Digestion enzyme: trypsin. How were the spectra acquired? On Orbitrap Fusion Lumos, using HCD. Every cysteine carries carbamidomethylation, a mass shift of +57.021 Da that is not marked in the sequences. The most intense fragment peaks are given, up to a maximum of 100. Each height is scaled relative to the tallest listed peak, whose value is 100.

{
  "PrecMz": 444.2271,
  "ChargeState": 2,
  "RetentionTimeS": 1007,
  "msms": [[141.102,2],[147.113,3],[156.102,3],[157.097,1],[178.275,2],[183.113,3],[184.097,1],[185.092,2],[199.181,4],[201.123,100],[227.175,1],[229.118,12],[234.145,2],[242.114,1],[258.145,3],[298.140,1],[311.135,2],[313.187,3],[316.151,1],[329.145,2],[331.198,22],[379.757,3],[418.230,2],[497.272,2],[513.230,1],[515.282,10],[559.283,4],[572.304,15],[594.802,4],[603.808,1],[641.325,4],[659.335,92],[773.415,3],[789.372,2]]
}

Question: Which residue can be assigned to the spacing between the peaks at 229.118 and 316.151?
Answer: That is a gap of 87.033, so it matches serine (S) (residue mass 87.032).

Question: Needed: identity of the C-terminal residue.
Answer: K, lysine.

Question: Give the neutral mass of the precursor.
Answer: 886.440 Da, obtained as 2 × (m/z − 1.00728).

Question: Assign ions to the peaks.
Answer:
147.113: y_1
234.145: y_2
331.198: y_3
418.230: y_4
515.282: y_5
258.145: y_5++
572.304: y_6
659.335: y_7
229.118: b_2
316.151: b_3
313.187: y_3-H2O
497.272: y_5-H2O
641.325: y_7-H2O
298.140: b_3-H2O
201.123: a_2
157.097: internal PS-CO
185.092: internal PS
242.114: internal SGP
329.145: internal SGPS

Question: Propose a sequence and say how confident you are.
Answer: DISGPSPSK
How sure: 0.99

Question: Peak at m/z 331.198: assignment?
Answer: m/z 331.198 represents y_3, namely the last 3 residues (PSK), charge 1+.